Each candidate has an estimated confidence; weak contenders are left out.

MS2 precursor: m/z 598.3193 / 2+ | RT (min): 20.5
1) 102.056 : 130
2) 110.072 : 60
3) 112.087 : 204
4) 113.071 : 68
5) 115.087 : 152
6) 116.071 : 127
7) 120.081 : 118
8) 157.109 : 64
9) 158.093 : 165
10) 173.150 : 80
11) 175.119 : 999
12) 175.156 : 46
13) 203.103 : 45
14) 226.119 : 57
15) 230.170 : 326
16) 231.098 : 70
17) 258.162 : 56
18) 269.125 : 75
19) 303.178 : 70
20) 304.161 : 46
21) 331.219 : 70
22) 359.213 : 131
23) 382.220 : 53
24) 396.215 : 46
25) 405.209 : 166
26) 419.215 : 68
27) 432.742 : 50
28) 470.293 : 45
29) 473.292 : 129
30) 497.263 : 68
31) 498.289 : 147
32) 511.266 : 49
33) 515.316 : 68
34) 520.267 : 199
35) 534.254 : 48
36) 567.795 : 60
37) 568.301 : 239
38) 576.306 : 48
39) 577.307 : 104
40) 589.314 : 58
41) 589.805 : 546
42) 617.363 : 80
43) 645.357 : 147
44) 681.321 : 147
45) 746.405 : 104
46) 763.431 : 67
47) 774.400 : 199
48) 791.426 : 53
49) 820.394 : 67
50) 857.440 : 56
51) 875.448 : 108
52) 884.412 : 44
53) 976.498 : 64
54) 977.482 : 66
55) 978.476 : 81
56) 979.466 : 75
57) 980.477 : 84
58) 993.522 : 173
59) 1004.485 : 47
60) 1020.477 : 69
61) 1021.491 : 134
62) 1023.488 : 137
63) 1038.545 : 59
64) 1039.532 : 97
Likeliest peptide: [TMT6plex]-ERFETER
Probability correct: 99%
Mods: a TMT 6/10/11-plex tag on the N-terminus | Theoretical neutral mass: 1194.6196 Da | Error: +3.7 ppm | Intensity explained: 59% | Backbone bonds with an ion: 6 of 6 | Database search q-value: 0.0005 | From protein: Isoform 5 of LIM domain-binding protein 3 (Ldb3, Q9JKS4-5) | Location: 297-303 | Species: Mus musculus | Stretches of unproven order: none
Ions assigned:
- 102.056: E immonium
- 112.087: R-NH3 immonium
- 120.081: F immonium
- 157.109: y1-H2O
- 158.093: y1-NH3
- 175.119: y1
- 203.103: internal ET-CO
- 230.170: intact tag
- 231.098: internal ET
- 304.161: y2
- 331.219: a1
- 359.213: b1
- 396.215: b4++
- 405.209: y3
- 419.215: y6++
- 498.289: b2-NH3
- 511.266: b6++
- 515.316: b2
- 534.254: y4
- 589.314: prec-H2O++
- 589.805: prec-NH3++
- 645.357: b3-NH3
- 681.321: y5
- 763.431: a4
- 774.400: b4-NH3
- 791.426: b4
- 820.394: y6-NH3
- 875.448: b5-NH3
- 1004.485: b6-NH3

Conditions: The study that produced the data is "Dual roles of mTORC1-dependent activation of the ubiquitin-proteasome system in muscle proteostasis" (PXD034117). Species of origin: Mus musculus. Sample details: material: skeletal muscle. The proteins were cleaved with trypsin. Run on Q Exactive HF.